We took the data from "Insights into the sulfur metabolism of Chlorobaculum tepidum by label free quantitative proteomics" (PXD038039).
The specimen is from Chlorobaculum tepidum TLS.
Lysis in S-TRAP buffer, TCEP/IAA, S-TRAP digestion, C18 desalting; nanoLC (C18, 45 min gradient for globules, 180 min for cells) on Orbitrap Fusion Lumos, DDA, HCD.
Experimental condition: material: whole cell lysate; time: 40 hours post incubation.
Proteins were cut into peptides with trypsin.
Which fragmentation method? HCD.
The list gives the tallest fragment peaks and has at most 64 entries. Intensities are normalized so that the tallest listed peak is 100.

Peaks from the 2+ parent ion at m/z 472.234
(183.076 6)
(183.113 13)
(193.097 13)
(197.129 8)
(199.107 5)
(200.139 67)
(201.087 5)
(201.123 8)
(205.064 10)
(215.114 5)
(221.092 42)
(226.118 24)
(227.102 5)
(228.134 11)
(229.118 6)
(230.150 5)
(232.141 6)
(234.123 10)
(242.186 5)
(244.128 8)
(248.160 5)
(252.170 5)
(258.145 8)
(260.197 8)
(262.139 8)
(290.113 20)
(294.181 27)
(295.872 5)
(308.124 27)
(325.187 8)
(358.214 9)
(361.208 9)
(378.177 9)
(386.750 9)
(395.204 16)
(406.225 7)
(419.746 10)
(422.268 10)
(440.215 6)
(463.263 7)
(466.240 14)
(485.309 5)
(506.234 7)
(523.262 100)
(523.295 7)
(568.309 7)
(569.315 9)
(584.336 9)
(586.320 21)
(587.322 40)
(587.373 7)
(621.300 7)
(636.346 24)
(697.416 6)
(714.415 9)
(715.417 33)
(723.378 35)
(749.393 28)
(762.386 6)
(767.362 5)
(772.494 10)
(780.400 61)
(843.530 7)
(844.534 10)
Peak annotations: [(232.141, "y2 +GR"), (395.204, "y3 +Y"), (466.240, "y4 +A"), (523.262, "y5 +G"), (636.346, "y6 +L"), (723.378, "y7 +S"), (780.400, "y8 +G"), (221.092, "b2 +YG"), (308.124, "b3 +S"), (215.114, "y2-NH3"), (378.177, "y3-NH3"), (506.234, "y5-NH3"), (762.386, "y8-H2O"), (290.113, "b3-H2O"), (193.097, "a2"), (183.113, "int. SL-H2O"), (201.123, "int. SL"), (258.145, "int. GSL")]
Peptide: YGSLGAYGR
Confidence in the match: almost certain
Mods: none
Chemical formula: C42H62N12O13
Share of listed intensity explained: 44%
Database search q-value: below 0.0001
Taxon: Chlorobaculum tepidum
Stretches of unproven order: G8-R9
Probable co-eluting peptide: VAGKDIVIK (2+), giving b3 228.134, y2 260.197, b6 584.336, y5 587.373, y7 772.494, y8 843.530